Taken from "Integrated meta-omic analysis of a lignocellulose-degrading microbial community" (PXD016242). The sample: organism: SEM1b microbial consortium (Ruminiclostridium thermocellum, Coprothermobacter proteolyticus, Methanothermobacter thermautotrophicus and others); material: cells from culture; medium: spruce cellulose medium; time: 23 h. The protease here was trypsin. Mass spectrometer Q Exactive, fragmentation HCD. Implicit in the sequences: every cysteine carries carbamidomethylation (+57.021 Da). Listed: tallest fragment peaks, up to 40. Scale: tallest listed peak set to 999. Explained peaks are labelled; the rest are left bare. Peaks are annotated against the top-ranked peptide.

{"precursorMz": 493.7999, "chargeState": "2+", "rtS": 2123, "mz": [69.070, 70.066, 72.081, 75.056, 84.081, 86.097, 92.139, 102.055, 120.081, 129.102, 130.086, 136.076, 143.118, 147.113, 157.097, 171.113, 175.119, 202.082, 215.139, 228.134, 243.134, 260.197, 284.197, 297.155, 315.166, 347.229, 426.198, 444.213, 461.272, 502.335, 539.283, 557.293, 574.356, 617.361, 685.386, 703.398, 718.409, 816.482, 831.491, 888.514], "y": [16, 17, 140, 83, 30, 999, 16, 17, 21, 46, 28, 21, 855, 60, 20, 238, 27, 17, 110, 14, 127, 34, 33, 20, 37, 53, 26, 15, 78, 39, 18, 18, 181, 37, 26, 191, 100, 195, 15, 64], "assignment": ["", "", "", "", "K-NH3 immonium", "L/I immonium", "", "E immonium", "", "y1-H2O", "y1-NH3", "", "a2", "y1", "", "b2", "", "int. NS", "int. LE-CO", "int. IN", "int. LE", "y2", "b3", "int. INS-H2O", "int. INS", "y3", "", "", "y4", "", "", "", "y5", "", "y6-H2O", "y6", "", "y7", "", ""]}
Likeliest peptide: GILEINSLK (confidence 99%)
Modified residues: none
Monoisotopic mass: 985.5808 Da
Precursor error: +4.5 ppm
Matched intensity: 83%
Backbone bonds with an ion: 7 of 8
Protein match: PpiC-type peptidyl-prolyl cis-trans isomerase (Cthe_2633, A3DIQ3)
Position in protein: 272-280
Order taken from the database: G1-I2